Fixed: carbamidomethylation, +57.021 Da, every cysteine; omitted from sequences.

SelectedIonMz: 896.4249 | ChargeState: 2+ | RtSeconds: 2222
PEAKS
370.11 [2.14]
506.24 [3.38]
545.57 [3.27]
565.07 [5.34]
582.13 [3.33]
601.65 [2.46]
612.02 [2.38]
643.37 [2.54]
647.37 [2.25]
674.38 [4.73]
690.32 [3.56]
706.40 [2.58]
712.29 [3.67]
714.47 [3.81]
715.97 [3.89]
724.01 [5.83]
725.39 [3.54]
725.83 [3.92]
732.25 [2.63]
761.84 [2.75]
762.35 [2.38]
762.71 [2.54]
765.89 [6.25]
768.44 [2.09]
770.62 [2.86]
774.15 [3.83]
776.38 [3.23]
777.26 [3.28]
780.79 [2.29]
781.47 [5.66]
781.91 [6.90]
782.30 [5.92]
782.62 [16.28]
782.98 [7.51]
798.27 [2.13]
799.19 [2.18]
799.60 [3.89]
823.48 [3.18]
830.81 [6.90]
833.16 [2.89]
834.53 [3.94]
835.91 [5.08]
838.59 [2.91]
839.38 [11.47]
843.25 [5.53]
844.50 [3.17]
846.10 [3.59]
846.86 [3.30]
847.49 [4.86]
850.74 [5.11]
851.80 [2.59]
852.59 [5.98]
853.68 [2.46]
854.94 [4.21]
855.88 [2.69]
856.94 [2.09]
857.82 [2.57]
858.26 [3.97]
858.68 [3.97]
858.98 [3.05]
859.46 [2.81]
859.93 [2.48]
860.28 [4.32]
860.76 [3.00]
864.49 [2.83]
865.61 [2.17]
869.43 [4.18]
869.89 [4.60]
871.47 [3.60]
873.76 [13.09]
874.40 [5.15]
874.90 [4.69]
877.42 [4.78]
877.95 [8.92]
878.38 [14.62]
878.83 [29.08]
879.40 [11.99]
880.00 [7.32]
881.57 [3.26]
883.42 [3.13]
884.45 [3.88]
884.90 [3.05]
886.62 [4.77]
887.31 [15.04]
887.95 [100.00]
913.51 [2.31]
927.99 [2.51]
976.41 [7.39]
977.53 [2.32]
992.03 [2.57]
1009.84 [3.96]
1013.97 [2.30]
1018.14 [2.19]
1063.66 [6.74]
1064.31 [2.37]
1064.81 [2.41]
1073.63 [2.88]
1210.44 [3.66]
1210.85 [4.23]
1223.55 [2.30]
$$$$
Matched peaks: 976.41 -> y9; 1210.44 -> y11; 582.13 -> b6; 913.51 -> b9; 370.11 -> b4-18; 712.29 -> b7-17; 798.27 -> b8-18; 887.31 -> prec-18(2+); 977.53 -> y9 M+1
Putative peptide: QTGTGHFSPIGGYNAER (probable, 90%)
Modified residues: none | Chemical formula: C77H114N24O26 | Error: +0.9 ppm | Explained intensity: 8%

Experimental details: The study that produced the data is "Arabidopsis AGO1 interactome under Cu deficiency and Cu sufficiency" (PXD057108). The sample was sourced from Arabidopsis thaliana. Sample details: strain: Col-0; material: seedlings; time: 12 days growth; extract: Strep-Tactin affinity purification of TST-AGO1 complexes. Proteolysis: trypsin. Note that the data were acquired on Orbitrap Fusion with CID fragmentation. Fragment tolerance: 0.5 m/z.